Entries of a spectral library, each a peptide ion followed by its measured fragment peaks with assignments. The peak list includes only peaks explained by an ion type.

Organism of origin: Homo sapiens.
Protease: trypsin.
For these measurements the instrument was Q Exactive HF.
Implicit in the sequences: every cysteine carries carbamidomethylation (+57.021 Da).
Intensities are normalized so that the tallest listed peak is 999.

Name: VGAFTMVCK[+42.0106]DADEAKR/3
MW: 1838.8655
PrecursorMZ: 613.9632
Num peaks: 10
129.102 434 a2
157.097 999 b2
175.119 626 y1
228.133 340 b3
503.294 368 y4
567.764 587 y9^2
689.348 416 y6
804.382 383 y7
974.492 384 y8
1134.515 737 y9
Chance of being right: 99%